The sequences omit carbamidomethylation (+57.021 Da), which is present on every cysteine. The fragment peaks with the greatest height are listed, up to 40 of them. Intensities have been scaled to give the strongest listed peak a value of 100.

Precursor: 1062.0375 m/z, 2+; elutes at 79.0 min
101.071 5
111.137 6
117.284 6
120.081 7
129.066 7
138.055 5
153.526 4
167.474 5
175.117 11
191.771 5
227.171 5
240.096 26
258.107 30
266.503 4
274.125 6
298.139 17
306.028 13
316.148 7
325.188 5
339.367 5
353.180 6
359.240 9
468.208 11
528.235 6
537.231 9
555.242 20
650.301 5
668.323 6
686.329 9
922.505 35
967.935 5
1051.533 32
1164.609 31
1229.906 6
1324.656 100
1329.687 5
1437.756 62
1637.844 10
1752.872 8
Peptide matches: {"EQLDSLICLESSIFEALR": "firm"}
Error: -0.6 ppm
Explained intensity: 80%
Bond coverage: 10 of 17
Source protein: Cytochrome P450 7B1 (CYP7B1, O75881)
Annotation:
101.071 5 imm Q
111.137 6 ?
117.284 6 ?
120.081 7 imm F
129.066 7 ?
138.055 5 ?
153.526 4 ?
167.474 5 ?
175.117 11 y1
191.771 5 ?
227.171 5 ?
240.096 26 b2-H2O
258.107 30 b2
266.503 4 ?
274.125 6 ?
298.139 17 LDS-H2O internal
306.028 13 ?
316.148 7 LDS internal
325.188 5 ?
339.367 5 ?
353.180 6 b3-H2O
359.240 9 y3
468.208 11 b4-H2O
528.235 6 ?
537.231 9 ?
555.242 20 b5-H2O
650.301 5 ?
668.323 6 b6-H2O
686.329 9 b6
922.505 35 y8
967.935 5 ?
1051.533 32 y9
1164.609 31 y10
1229.906 6 ?
1324.656 100 y11
1329.687 5 ?
1437.756 62 y12
1637.844 10 y14
1752.872 8 y15

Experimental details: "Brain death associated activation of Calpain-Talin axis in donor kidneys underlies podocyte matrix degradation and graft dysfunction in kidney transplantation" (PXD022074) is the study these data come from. The specimen is from Homo sapiens. Protease for the digest: trypsin. Instrument | Q Exactive HF.